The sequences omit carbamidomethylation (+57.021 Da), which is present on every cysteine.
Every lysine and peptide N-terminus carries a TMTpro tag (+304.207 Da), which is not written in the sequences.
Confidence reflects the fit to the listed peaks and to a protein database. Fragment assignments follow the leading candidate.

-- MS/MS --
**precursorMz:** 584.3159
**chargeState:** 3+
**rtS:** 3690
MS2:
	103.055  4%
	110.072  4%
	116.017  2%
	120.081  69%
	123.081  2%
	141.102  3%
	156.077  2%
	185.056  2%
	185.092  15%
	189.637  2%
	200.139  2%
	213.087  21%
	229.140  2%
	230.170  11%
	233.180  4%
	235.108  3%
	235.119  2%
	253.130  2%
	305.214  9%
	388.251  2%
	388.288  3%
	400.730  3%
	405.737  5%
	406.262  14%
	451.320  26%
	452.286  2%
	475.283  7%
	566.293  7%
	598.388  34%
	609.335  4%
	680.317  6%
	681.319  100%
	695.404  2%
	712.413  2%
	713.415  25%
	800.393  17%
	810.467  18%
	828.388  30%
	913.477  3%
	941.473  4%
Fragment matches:
681.319	b3
120.081	Imm-F
598.388	y2
828.388	b4
451.320	y1
713.415	y3
213.087	int. PD
810.467	y4
800.393	a4
185.092	int. PD-CO
406.262	b1
305.214	tag ion
566.293	b2
405.737	y4^2
941.473	b5
913.477	a5
695.404	y3-H2O
Rank 1: TCDFLPDFK (confidence 0.99)
Formula: C68[13C]14H125N13[15N]4O22S | Calculated mass: 1749.9257 Da | Precursor error: +0.1 ppm | Intensity explained: 84% | Protein's organism: Homo sapiens | Measured neutral mass: 1749.926 Da | Order taken from the database: none

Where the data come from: The sample analysed here came from Homo sapiens. PC3 cells treated with gemfibrozil or DMSO, heat-challenged at several temperatures, soluble proteins digested, TMT16 labelled and pooled per temperature, fractionated offline, analysed on a Q Exactive. Sample conditions: strain: PC3; fraction: 12. Digested with trypsin. Run on Q Exactive, fragmented with HCD.